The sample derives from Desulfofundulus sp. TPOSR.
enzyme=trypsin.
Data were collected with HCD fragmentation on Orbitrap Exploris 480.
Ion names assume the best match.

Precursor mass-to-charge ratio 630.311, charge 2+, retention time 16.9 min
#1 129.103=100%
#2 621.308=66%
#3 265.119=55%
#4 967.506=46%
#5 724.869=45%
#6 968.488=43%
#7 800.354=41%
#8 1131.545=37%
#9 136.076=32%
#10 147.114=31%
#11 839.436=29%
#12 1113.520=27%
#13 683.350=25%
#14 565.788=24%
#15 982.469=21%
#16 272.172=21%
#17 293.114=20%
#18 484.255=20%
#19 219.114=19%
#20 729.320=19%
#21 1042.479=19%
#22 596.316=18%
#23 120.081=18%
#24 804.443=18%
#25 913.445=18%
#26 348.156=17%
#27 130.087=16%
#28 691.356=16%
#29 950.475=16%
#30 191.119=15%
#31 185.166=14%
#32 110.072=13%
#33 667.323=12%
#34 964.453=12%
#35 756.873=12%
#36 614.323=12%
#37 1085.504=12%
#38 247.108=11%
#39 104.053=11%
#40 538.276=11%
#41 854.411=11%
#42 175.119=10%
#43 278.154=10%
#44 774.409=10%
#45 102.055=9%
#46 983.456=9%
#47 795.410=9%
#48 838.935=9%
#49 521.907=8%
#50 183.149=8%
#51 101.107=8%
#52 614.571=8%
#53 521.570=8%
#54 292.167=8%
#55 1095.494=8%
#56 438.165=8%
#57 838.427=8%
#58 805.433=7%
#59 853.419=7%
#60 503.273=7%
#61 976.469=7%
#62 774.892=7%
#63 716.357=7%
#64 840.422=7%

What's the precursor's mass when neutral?
With 1.00728 as the proton mass, (m/z − 1.00728) × 2 = 1258.607 Da.

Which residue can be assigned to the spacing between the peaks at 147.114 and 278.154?
The residue mass of methionine (M) is 131.040, which matches the gap of 131.040.

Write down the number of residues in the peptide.
It contains 9 residues.

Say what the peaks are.
147.114 is y1 +K | 278.154 is y2 +M | 691.356 is y5 +REQ | 804.443 is y6 +L | 967.506 is y7 +Y | 484.255 is y7^2+ | 565.788 is y8^2+ +Y | 293.114 is b2 +EY | 854.411 is b6 | 982.469 is b7 +Q | 129.103 is y1-H2O | 130.087 is y1-NH3 | 950.475 is y7-NH3 | 438.165 is b3-H2O | 964.453 is b7-H2O | 1095.494 is b8-H2O | 102.055 is a1 | 265.119 is a2 | 621.308 is p-H2O^2+ | 101.107 is Imm-K | 104.053 is Imm-M | 136.076 is Imm-Y

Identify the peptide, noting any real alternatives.
EYYLREQMK - 0.99

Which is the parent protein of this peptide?
Lon protease (lon, A0A6N7IU47, Desulfofundulus thermobenzoicus), residues 224 to 232; number of other genes with the same peptide: 1.

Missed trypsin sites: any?
1 skipped, after R5.